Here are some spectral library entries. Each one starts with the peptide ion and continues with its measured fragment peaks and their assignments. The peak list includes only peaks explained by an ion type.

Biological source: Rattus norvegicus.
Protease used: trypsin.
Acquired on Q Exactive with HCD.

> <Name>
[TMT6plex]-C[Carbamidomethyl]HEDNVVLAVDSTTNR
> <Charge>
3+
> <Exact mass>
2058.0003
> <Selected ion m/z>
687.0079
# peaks
102.0552  2 immonium E, 110.0715  2 immonium H
112.0871  1 immonium R-NH3, 157.1333  2 int. LA-CO
158.0921  2 y1-NH3+, 175.1188  6 y1+
185.1282  3 int. LA, 185.1649  2 int. VL-CO
213.1596  2 int. VL, 230.0770  1 int. DN
230.1702  3 intact tag, 264.1333  6 b2++
272.1353  3 y2-NH3+, 284.1968  1 int. VLA
286.1391  1 int. AVD, 289.1614  1 y2+
328.6544  11 b3++, 373.1840  2 y3-NH3+
377.1619  2 b4-H2O++, 386.1678  34 b4++
390.2011  4 b1+, 434.1841  5 b5-H2O++
434.6761  12 b5-NH3++, 443.1894  100 b5++
483.7177  3 b6-H2O++, 484.2134  2 b6-NH3++
491.2557  2 y4+, 492.7235  46 b6++
499.2623  2 a2+, 527.2595  9 b2+
542.2577  6 b7++, 578.2888  26 y5+
656.3017  4 b3+, 676.2913  1 y6-NH3+
693.3149  13 y6+, 771.3285  8 b4+
792.3839  13 y7+, 863.4208  22 y8+
885.3708  12 b5+, 956.4423  3 a6+
976.5043  24 y9+, 984.4380  5 b6+
1075.5726  10 y10+, 1083.5059  3 b7+
P(correct): 0.99